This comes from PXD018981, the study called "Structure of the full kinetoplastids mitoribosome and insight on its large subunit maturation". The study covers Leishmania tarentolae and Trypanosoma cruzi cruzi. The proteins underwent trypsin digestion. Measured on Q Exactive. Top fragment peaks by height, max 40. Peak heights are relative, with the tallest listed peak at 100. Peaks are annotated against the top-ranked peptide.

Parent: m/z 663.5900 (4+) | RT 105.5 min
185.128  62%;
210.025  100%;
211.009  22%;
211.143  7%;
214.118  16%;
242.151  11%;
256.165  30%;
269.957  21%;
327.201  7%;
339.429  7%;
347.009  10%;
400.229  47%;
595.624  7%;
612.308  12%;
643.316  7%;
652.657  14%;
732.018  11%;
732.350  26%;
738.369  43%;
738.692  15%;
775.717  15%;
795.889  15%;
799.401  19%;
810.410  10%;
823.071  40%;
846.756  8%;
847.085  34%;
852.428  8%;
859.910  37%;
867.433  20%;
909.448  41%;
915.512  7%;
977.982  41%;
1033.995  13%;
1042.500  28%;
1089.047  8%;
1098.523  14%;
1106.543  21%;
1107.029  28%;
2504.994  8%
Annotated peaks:
y3: 400.23
y5: 612.31
y7: 810.41
y8: 867.43
y13 2+: 738.37
y14 2+: 795.89
y15 2+: 859.91
y16 2+: 909.45
y17 2+: 977.98
y18 2+: 1042.50
y19 2+: 1106.54
y20 3+: 775.72
y21 3+: 799.40
y22 3+: 823.07
y23 3+: 846.76
b2: 185.13
b3: 256.17
b4: 327.20
y18-NH3 2+: 1034.00
b9-H2O: 915.51
AAA internal: 214.12
IQ internal: 242.15
Plausible peptides:
1. LAAAIQEHVQDAYRFAGPTPDQPR (99%)
Mods: none
Molecular formula: C117H179N35O36
Calculated mass: 2650.3252 Da
Precursor error: +2.1 ppm
Intensity explained: 61%
Bond coverage: 15 of 23
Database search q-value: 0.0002
Order taken from the database: A12-A16, P18-T19, P20-D21, Q22-R24